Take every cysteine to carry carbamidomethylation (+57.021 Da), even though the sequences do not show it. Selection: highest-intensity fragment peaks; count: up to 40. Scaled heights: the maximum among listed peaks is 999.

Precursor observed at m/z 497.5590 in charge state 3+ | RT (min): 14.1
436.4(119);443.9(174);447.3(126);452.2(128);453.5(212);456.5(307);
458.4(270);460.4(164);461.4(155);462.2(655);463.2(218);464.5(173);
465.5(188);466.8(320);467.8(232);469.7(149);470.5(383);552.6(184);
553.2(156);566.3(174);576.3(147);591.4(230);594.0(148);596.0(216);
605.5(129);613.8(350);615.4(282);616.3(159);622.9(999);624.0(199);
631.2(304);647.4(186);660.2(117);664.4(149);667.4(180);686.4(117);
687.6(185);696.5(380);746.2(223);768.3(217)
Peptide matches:
- VM[+15.9949]SQNFTNCHTK[+8.0142], 99%
Modified residues: oxidation on M2 and a heavy SILAC label on K12
Calculated monoisotopic mass: 1489.6533 Da
Precursor error: +1.2 ppm
Bond coverage: 7 of 11
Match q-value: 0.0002
Protein match: Ras GTPase-activating protein-binding protein 1 (G3BP1, Q13283)
Protein positions: 65-76
Fragment annotation:
y7++	458.4
b4	462.2
b4 13C	463.2
b8++	469.7
y4	553.2
b5	576.3
y10++	622.9
y5	667.4
y11++	696.5
y6	768.3

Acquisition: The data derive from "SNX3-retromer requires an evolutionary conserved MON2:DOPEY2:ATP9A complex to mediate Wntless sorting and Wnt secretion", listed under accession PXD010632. Sample species: Homo sapiens. SILAC-labelled (light/medium/heavy) RPE-1 cells lysed in NP40 buffer; GFP nanotrap immunoisolation; pooled beads eluted in LDS buffer; SDS-PAGE separation; LC-MS/MS on LTQ Orbitrap Velos. Experimental condition: strain: RPE-1; material: cell lysate; extract: GFP nanotrap immunoprecipitation; silac channels: GFP (light), GFP-SNX3 (medium), GFP-SNX12 (heavy). The protease used was trypsin. Acquisition details: instrument LTQ Orbitrap Velos, fragmentation CID. Fragment tolerance: 0.5 m/z.